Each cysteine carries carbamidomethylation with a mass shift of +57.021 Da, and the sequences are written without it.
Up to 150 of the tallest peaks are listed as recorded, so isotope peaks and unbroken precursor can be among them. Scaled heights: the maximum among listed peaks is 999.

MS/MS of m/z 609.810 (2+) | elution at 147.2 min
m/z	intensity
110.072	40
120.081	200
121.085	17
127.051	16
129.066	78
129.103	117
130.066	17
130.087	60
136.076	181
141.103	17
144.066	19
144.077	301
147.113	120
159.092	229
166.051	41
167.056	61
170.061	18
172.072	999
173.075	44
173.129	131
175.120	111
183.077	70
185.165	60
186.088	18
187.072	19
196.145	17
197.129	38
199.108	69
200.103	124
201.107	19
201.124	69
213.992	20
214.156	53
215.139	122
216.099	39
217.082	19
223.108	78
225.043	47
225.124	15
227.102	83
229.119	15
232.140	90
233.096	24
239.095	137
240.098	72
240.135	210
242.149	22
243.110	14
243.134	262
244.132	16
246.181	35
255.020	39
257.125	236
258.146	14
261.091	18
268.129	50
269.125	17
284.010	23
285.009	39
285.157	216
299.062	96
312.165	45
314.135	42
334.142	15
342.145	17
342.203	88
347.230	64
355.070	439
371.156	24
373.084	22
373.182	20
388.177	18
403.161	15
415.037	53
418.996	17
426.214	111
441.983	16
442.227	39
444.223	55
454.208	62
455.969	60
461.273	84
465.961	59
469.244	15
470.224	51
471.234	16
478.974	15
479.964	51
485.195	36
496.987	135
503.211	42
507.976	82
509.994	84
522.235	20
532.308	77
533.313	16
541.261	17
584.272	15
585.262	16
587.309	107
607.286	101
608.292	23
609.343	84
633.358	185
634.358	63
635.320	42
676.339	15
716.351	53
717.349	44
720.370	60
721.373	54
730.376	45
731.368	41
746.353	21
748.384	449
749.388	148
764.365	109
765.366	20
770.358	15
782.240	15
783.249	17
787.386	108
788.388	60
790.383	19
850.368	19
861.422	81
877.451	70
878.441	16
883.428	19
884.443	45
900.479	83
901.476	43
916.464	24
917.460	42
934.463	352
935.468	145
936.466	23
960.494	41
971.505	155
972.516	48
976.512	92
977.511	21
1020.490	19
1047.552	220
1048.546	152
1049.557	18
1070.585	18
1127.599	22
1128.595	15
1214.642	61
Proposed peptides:
1. [Carbamyl]-QLWDTANTVK (99%)
Modifications: carbamylation on the N-terminus
Matched intensity: 37%
Species: Homo sapiens
Precursor neutral mass: 1217.605 Da
Order taken from the database: none
Assignments: y1-H2O at 129.103; y1-NH3 at 130.087; a1 at 144.077; y1 at 147.113; immonium W at 159.092; b1 at 172.072; b1 iso1 at 173.075; y2 at 246.181; y5-NH3++ at 258.146; b2-NH3 at 268.129; b2 at 285.157; y3 at 347.230; int. WDT at 403.161; b3-NH3 at 454.208; y4 at 461.273; b3 at 471.234; y5 at 532.308; y5 iso1 at 533.313; y6 at 633.358; y6 iso1 at 634.358; y7-H2O at 730.376; y7 at 748.384; y7 iso1 at 749.388; y8 at 934.463; y8 iso1 at 935.468; y8 iso2 at 936.466; y9 at 1047.552

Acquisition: Source species: Homo sapiens. Enzyme: trypsin. The data were collected using HCD fragmentation.